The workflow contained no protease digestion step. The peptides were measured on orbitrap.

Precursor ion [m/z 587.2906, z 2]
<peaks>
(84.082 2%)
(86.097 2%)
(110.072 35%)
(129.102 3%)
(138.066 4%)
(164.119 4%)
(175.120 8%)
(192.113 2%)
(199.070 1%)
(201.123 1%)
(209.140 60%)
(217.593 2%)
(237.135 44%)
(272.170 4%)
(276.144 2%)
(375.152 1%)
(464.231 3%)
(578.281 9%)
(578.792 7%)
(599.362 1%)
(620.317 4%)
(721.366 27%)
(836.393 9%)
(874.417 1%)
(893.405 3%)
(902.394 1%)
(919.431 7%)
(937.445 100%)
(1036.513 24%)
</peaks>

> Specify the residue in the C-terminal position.
Arginine (R).

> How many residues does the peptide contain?
It has 11 residues.

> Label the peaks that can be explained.
y9 (937.445), a2 (209.140), b2 (237.135), imm. H (110.072), y7 (721.366), y10 (1036.513), y8 (836.393), parent-H2O^2 (578.281), y1 (175.120), y9-H2O (919.431), y6 (620.317), y4 (464.231), TDTG internal (375.152), VT internal (201.123)

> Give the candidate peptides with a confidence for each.
#1 HVTDTGVGMTR - 99%

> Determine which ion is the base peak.
The peak at m/z 937.445 is y9: the last 9 residues (TDTGVGMTR), charge 1+.

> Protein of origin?
Endoplasmin (HSP90B1, P14625), residues 146 to 156.

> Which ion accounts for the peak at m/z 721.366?
At m/z 721.366 the ion is y7, which denotes the last 7 residues (TGVGMTR), charge 1+.